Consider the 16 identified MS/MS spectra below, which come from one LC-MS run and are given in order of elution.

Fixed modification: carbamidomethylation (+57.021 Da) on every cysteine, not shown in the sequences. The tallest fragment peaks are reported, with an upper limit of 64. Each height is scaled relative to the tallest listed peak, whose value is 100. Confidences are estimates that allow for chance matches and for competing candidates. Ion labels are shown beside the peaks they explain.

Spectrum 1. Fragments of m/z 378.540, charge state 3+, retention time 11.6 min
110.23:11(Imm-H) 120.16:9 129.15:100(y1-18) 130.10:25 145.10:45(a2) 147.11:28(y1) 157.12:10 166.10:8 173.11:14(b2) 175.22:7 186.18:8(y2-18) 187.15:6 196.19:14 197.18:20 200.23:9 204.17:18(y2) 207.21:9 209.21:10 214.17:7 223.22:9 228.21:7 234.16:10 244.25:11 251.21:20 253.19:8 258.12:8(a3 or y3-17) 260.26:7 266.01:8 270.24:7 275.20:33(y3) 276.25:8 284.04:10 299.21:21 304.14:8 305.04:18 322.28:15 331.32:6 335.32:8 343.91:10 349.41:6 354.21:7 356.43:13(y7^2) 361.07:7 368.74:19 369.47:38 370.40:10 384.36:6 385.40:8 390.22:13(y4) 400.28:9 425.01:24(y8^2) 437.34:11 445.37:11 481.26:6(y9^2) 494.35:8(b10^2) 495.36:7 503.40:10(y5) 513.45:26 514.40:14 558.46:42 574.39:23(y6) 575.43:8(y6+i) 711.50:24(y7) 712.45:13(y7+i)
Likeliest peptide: TALHHAIDAGK (99%)
Monoisotopic mass: 1132.5989 Da | Protein's organism: Exaiptasia diaphana

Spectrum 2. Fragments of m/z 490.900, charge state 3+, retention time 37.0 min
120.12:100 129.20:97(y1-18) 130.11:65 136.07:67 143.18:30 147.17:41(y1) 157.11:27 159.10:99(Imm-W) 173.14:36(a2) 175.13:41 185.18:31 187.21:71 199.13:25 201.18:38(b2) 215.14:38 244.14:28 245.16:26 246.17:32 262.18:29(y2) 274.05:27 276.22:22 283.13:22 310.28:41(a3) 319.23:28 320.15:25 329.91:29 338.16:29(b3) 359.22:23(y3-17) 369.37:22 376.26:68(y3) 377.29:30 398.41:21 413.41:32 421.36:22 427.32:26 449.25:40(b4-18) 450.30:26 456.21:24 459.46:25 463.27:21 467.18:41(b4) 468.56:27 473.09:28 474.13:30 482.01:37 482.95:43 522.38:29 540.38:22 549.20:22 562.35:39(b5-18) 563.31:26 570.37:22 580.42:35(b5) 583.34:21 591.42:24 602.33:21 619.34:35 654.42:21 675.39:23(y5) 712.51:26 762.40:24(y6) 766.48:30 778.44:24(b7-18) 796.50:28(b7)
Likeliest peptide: EAHELESWINDK (99%)
Monoisotopic mass: 1469.6787 Da | Protein's organism: Exaiptasia diaphana

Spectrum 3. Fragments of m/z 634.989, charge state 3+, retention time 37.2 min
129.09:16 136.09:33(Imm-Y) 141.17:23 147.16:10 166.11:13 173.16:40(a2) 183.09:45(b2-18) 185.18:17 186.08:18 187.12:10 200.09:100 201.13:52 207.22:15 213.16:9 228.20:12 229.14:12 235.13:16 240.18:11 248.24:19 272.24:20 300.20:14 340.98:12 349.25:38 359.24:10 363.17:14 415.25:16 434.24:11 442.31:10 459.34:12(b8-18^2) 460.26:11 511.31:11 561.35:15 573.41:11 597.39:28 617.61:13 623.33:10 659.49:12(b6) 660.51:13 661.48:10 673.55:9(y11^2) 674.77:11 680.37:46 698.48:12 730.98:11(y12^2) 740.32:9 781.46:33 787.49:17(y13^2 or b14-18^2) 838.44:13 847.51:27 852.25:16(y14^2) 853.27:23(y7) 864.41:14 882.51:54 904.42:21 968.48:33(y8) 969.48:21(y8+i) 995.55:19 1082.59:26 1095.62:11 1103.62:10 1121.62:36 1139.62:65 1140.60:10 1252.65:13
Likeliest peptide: TVELDTYLDDKAVQHR (90%)
Monoisotopic mass: 1901.9483 Da | Protein's organism: Exaiptasia diaphana

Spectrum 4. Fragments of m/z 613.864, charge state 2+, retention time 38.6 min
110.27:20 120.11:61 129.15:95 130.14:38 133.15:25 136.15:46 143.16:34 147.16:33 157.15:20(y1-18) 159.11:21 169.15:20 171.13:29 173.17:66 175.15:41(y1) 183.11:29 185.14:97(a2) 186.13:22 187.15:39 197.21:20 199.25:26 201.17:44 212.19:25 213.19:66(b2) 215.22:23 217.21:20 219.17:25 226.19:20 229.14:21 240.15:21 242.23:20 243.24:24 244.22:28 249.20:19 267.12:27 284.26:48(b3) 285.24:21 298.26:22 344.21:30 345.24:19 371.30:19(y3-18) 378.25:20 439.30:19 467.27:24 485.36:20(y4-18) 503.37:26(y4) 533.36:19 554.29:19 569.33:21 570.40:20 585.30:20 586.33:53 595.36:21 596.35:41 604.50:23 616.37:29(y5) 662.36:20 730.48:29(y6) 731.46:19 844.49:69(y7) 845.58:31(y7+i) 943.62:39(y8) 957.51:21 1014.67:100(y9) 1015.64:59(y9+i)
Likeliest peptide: IVAVNNINLTR (99%)
Monoisotopic mass: 1225.7143 Da | Protein's organism: Exaiptasia diaphana

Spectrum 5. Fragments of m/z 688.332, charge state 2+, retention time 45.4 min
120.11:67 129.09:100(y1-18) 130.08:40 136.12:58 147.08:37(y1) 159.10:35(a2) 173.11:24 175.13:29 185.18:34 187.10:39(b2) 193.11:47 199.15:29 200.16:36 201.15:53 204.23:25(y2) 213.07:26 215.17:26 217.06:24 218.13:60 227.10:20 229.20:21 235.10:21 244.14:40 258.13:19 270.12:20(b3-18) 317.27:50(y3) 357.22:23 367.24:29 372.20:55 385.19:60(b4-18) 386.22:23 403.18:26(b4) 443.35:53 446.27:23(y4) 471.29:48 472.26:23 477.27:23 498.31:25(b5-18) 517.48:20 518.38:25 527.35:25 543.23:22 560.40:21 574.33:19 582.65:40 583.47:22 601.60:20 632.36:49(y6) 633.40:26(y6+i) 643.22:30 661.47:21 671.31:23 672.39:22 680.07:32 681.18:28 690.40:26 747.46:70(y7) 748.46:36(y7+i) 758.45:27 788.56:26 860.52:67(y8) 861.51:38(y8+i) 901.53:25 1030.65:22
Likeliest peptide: EGTDLLDGEELGK (99%)
Monoisotopic mass: 1374.6515 Da | Protein's organism: Exaiptasia diaphana

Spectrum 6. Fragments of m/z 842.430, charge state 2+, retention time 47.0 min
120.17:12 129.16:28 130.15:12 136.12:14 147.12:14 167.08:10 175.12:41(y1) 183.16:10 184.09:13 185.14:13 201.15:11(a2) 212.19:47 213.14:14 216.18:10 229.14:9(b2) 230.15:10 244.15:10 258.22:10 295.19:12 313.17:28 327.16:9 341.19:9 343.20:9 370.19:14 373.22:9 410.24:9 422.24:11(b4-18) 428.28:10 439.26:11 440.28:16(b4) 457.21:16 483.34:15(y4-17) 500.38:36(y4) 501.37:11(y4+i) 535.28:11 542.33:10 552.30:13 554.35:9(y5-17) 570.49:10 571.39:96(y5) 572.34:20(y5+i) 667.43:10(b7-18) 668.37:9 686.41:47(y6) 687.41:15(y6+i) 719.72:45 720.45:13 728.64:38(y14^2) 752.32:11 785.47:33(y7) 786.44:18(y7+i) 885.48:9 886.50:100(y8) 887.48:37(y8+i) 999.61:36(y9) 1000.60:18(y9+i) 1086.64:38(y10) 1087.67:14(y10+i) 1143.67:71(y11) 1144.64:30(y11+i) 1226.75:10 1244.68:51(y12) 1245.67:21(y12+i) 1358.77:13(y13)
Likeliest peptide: IDPNTGSITVDAPLDR (99%)
Monoisotopic mass: 1682.8475 Da | Protein's organism: Exaiptasia diaphana

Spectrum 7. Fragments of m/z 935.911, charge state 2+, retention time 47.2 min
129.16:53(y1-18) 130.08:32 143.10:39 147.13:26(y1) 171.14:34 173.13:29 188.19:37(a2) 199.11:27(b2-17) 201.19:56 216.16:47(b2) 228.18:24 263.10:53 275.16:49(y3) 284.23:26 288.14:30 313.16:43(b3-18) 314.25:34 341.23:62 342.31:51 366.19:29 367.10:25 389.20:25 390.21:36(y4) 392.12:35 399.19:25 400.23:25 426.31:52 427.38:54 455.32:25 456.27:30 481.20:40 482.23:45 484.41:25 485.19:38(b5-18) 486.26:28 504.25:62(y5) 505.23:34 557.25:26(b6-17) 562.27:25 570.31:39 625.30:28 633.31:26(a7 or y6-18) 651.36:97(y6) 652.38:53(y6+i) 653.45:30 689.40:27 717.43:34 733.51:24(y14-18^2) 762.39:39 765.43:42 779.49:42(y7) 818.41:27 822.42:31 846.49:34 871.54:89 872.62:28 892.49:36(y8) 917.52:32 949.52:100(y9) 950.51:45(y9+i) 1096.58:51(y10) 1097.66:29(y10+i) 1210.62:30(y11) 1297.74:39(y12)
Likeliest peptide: NTDGDASNFGLQFNDGAK (99%)
Monoisotopic mass: 1869.8129 Da | Protein's organism: Exaiptasia diaphana

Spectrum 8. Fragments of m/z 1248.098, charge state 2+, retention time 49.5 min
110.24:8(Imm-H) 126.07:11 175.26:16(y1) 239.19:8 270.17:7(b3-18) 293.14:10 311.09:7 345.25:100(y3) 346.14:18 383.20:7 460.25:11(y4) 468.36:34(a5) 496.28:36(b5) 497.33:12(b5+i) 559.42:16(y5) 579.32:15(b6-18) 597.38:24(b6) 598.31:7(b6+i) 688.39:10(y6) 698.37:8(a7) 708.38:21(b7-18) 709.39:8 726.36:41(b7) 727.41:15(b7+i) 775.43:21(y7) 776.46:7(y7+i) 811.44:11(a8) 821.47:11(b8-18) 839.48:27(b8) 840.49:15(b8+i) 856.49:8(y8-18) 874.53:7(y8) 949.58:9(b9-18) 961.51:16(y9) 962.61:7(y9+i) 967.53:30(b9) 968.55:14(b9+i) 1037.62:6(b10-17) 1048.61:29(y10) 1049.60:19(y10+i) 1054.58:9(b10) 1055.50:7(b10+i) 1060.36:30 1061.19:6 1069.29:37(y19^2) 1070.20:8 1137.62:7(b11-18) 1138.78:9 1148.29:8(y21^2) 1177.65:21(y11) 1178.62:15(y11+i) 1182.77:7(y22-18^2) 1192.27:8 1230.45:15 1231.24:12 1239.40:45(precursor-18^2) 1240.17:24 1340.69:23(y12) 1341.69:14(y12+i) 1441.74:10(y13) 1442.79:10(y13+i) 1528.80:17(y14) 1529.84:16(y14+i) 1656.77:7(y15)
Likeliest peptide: ISSAHTELQSTYESSVSEVDGLR (99%)
Monoisotopic mass: 2494.1823 Da | Protein's organism: Exaiptasia diaphana

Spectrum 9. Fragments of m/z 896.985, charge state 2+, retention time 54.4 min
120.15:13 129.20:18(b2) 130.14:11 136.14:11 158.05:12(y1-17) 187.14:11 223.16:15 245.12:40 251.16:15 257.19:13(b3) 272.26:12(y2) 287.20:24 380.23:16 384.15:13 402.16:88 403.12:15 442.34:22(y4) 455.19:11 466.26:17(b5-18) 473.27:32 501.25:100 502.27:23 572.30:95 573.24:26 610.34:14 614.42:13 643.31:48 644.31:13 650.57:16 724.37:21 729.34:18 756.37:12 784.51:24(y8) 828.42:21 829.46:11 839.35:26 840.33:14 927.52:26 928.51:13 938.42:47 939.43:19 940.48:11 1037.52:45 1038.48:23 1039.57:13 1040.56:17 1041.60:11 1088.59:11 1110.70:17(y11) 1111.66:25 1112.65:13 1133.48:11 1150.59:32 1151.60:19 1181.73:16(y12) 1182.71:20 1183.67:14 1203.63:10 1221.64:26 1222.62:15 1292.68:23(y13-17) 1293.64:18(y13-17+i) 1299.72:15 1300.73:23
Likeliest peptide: GAQLNQANVLGAVDGIPR (90%)
Monoisotopic mass: 1791.9591 Da | Protein's organism: Exaiptasia diaphana

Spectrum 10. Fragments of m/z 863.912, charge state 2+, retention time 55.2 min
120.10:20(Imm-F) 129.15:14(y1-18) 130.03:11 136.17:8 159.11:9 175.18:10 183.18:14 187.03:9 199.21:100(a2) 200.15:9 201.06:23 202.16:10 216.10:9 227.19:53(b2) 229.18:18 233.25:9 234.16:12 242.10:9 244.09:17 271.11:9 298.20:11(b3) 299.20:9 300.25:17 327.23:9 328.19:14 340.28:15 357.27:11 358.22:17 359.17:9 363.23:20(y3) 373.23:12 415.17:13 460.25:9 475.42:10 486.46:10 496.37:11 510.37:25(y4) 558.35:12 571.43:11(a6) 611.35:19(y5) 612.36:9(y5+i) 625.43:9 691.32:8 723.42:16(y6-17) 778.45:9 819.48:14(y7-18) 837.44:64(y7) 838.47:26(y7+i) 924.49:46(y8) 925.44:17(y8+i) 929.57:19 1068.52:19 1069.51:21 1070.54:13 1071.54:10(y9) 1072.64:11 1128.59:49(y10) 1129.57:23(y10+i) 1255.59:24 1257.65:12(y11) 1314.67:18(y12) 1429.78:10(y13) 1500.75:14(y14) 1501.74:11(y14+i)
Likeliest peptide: LIADGEGFSPETFTDK (99%)
Monoisotopic mass: 1725.8097 Da | Protein's organism: Exaiptasia diaphana

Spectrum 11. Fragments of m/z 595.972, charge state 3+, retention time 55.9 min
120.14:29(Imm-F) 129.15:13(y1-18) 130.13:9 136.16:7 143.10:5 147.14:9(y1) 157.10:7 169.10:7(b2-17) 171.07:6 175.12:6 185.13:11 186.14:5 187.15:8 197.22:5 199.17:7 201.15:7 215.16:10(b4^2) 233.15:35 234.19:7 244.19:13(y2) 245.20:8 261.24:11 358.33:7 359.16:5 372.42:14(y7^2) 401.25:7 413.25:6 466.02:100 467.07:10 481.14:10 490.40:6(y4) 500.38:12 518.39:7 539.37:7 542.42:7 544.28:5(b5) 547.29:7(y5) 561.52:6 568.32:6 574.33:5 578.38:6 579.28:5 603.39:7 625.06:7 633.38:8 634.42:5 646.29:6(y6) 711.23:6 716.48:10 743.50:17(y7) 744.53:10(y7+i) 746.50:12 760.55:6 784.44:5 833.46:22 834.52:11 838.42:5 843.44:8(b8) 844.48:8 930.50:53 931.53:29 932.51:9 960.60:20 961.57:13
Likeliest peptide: ANNEDIADVTPVGFVPK (99%)
Monoisotopic mass: 1784.8945 Da

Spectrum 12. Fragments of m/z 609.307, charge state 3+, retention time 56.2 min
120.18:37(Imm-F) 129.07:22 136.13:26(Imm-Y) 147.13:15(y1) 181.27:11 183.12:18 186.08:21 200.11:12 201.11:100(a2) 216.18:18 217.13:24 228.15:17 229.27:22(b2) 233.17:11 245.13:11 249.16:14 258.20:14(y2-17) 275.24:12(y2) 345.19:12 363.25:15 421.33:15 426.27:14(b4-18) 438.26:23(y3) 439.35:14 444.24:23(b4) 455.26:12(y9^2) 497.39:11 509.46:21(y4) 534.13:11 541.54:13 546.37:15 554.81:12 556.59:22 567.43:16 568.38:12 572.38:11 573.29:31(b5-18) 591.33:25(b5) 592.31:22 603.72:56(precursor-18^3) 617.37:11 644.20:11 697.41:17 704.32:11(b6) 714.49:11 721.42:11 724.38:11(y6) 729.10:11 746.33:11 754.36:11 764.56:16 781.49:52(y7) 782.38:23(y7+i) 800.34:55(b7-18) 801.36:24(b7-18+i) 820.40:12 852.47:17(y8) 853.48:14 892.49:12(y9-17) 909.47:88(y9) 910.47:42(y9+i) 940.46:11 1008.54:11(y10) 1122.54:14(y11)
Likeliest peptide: DINTFINVGAGNTAYQK (99%)
Monoisotopic mass: 1824.9006 Da | Protein's organism: Exaiptasia diaphana

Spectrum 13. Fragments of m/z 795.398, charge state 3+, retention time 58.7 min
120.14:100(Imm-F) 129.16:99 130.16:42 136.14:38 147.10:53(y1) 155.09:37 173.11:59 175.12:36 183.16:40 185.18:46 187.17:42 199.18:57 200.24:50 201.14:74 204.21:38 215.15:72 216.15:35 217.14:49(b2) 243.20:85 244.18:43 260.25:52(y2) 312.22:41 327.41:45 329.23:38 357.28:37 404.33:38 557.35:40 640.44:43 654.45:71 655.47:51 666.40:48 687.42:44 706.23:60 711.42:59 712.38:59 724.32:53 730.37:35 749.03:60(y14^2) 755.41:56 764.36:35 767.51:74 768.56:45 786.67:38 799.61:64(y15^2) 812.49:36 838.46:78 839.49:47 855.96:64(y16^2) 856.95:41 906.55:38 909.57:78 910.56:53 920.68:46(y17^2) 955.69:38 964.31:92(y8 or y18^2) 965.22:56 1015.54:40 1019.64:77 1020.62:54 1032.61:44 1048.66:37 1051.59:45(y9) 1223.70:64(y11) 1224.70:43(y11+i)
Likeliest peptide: ESLQSELTSSVTASDKFQADLK (90%)
Monoisotopic mass: 2383.1755 Da | Protein's organism: Exaiptasia diaphana

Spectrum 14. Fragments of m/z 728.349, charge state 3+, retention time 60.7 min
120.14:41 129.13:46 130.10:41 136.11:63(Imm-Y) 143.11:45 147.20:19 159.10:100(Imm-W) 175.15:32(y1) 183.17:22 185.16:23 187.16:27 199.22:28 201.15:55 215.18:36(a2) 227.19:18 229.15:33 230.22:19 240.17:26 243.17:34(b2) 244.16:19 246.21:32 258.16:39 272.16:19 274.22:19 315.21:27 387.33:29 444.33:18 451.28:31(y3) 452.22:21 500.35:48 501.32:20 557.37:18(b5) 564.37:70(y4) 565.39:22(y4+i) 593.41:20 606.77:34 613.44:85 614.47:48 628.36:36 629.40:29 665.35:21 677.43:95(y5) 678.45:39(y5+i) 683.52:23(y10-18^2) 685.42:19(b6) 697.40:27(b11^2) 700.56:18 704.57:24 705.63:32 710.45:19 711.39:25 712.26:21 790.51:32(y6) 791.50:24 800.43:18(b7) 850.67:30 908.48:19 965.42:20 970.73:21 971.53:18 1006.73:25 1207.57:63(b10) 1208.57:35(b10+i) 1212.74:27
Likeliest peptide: LENAEKDYEDWLLIEM[Oxidation]R (99%)
Monoisotopic mass: 2182.0252 Da | Protein's organism: Exaiptasia diaphana

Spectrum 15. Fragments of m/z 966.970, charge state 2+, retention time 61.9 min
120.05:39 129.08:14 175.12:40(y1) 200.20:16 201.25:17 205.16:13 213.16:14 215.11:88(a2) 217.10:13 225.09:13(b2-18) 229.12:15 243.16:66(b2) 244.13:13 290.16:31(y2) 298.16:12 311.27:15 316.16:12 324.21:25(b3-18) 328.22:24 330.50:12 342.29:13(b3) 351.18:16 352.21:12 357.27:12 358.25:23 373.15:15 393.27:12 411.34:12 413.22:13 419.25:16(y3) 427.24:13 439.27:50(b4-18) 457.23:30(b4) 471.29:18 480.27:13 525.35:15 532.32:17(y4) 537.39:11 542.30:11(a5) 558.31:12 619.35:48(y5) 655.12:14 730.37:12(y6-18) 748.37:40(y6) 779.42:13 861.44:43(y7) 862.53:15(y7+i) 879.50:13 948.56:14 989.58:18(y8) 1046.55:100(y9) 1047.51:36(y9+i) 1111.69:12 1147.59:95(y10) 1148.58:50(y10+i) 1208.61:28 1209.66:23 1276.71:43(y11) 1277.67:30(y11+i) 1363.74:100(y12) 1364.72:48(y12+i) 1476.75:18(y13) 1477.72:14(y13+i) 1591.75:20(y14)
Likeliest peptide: ELVDLSETGQLESLEDR (99%)
Monoisotopic mass: 1931.9324 Da | Protein's organism: Exaiptasia diaphana

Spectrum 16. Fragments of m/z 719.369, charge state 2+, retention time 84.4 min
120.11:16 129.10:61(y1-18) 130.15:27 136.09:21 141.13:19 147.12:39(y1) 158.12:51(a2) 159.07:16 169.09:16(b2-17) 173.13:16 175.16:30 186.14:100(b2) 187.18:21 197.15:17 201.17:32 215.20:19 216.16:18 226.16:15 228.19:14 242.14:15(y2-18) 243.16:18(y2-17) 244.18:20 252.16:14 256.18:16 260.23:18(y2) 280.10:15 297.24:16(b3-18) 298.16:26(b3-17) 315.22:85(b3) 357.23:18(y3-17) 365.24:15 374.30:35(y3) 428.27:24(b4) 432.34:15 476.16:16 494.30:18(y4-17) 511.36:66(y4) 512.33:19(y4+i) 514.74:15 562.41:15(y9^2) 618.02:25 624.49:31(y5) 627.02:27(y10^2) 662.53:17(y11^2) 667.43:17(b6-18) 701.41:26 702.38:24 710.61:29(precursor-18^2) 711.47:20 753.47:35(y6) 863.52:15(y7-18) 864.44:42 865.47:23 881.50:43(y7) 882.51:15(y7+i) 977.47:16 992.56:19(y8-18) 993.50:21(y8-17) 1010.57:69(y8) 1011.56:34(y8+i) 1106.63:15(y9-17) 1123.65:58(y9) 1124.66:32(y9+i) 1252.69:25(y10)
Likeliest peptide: NAELEQEIHNLK (99%)
Monoisotopic mass: 1436.7260 Da | Protein's organism: Exaiptasia diaphana

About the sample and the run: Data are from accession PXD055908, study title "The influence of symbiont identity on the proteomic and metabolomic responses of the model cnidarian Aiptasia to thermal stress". Derived from Exaiptasia diaphana. The sample: material: host tissue fraction (symbionts removed). The peptides result from digestion with trypsin. Precursors were fragmented using HCD; instrument: Orbitrap Fusion Lumos. The fragment scans are low resolution (about ±0.5 m/z).